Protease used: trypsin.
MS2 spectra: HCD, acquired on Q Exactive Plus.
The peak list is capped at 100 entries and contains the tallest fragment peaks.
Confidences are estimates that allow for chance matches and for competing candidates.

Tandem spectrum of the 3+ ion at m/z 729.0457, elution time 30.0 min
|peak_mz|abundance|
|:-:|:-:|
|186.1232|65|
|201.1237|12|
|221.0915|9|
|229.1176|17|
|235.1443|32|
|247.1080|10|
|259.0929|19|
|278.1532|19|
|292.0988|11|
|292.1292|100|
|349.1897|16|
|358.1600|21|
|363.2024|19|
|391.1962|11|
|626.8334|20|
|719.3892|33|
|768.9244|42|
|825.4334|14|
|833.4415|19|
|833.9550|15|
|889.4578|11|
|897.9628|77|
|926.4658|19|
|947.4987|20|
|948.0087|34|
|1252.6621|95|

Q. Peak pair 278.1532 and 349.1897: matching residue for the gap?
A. Subtraction gives 71.0365, which matches the residue mass of alanine (A) (71.0371).

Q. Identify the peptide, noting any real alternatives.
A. {"AGYVEEVGKPTKTETFVAMK": "99%"}

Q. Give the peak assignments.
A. int. GK 186.1232, int. VE-CO 201.1237, int. GY 221.0915, int. VE 229.1176, int. EE 259.0929, y2 278.1532, b3 292.1292, y3 349.1897, int. VEE 358.1600, a4 363.2024, b4 391.1962, y11++ 626.8334, y13++ 719.3892, y14++ 768.9244, y15++ 833.4415, y16-NH3++ 889.4578, y16++ 897.9628, y8 926.4658, y17++ 947.4987, y17++ M+1 948.0087, y11 1252.6621

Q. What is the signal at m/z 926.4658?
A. m/z: 926.4658 | Ion: y8 | Description: the last 8 residues (TETFVAMK), charge 1+

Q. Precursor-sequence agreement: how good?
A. Computed m/z 729.0452, giving +0.7 ppm error.

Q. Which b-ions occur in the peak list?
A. b3 and b4.